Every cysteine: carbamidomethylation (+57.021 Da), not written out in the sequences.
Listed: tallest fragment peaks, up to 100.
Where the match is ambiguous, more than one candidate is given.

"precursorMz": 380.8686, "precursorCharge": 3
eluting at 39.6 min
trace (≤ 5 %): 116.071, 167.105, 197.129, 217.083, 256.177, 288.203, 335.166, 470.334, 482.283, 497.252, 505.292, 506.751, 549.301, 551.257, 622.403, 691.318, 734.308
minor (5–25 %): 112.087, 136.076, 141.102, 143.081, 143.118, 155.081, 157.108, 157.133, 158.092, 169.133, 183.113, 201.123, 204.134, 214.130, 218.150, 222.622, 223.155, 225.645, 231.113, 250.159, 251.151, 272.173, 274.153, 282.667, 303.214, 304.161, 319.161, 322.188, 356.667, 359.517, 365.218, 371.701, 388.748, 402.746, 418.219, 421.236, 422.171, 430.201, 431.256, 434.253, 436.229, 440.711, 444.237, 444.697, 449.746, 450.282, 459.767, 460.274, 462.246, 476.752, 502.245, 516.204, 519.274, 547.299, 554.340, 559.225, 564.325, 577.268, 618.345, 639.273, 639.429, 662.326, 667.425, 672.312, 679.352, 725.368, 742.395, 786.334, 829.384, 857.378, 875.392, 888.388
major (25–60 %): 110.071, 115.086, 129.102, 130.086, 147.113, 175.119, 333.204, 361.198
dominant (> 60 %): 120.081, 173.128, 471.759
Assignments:
147.113  y_1
303.214  y_2
450.282  y_3
225.645  y_3²⁺
564.325  y_4
282.667  y_4²⁺
679.352  y_5
214.130  b_2
361.198  b_3
462.246  b_4
577.268  b_5
691.318  b_6
129.102  y_1-H2O
130.086  y_1-NH3
547.299  y_4-NH3
274.153  y_4-NH3²⁺
662.326  y_5-NH3
444.237  b_4-H2O
222.622  b_4-H2O²⁺
333.204  a_3
434.253  a_4
418.219  internal NFR
112.087  Imm-R-NH3
120.081  Imm-F
Interpretation: RGFTN(deam)NFRK - 99%
Molecular formula: C50H77N17O14 | Monoisotopic mass: 1139.5836 Da | Precursor mass error: +0.3 ppm | Intensity explained: 34% | Bond coverage: 7 of 8 | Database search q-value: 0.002 | Protein match: Large ribosomal subunit protein uL15 (rplO, A0A857DG21) | Protein positions: 64-72 | Neutral mass: 1139.584 Da | Order not shown by the fragments: R1-G2

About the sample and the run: The sample analysed here came from Dehalobacter restrictus. Peptides were generated by digestion with trypsin. Instrument used: Orbitrap Exploris 480. Fragmentation used: HCD.